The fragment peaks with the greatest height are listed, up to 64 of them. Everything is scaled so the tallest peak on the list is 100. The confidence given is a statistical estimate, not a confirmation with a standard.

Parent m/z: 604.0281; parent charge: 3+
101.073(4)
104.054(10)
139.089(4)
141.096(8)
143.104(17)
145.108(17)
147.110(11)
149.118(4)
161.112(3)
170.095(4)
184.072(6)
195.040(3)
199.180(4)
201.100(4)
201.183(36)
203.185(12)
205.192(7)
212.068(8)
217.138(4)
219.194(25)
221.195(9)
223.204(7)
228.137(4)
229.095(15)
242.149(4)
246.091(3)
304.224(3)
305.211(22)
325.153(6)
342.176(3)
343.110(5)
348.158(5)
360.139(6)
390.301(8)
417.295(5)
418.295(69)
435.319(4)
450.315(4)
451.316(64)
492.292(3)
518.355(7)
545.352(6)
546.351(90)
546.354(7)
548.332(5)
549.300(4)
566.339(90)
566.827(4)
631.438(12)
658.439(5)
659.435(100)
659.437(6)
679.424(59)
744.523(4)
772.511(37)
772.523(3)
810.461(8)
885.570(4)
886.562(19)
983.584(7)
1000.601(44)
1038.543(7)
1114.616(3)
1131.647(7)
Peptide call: (+304.21)-IQLINNMLDK(+304.21) (high, 99%)
Modifications: an iTRAQ 8-plex tag on the N-terminus and an iTRAQ 8-plex tag on K10
Share of listed intensity explained: 48%
Backbone bonds with an ion: 9 of 9
From protein: Phosphoglycerate kinase 1 (PGK1, P00558)
Position in protein: 221-230
Order not fixed by the main ion series: none
Peaks accounted for:
101.073(4) <?>
104.054(10) <immonium M>
139.089(4) <?>
141.096(8) <?>
143.104(17) <?>
145.108(17) <?>
147.110(11) <?>
149.118(4) <?>
161.112(3) <?>
170.095(4) <?>
184.072(6) <?>
195.040(3) <?>
199.180(4) <?>
201.100(4) <?>
201.183(36) <?>
203.185(12) <?>
205.192(7) <?>
212.068(8) <?>
217.138(4) <?>
219.194(25) <?>
221.195(9) <?>
223.204(7) <?>
228.137(4) <?>
229.095(15) <?>
242.149(4) <int. QL>
246.091(3) <int. NM>
304.224(3) <?>
305.211(22) <tag ion>
325.153(6) <?>
342.176(3) <int. INN>
343.110(5) <?>
348.158(5) <?>
360.139(6) <?>
390.301(8) <a1>
417.295(5) <?>
418.295(69) <b1>
435.319(4) <?>
450.315(4) <?>
451.316(64) <y1>
492.292(3) <?>
518.355(7) <a2>
545.352(6) <?>
546.351(90) <?>
546.354(7) <b2>
548.332(5) <y2-18>
549.300(4) <?>
566.339(90) <y2>
566.827(4) <?>
631.438(12) <a3>
658.439(5) <?>
659.435(100) <?>
659.437(6) <b3>
679.424(59) <y3>
744.523(4) <a4>
772.511(37) <?>
772.523(3) <b4>
810.461(8) <y4>
885.570(4) <?>
886.562(19) <b5>
983.584(7) <b6-17>
1000.601(44) <b6>
1038.543(7) <y6>
1114.616(3) <b7-17>
1131.647(7) <b7>

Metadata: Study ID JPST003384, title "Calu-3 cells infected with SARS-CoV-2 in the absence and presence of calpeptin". Organism of origin: Homo sapiens. Digestion protease: trypsin. Instrument = TripleTOF 5600.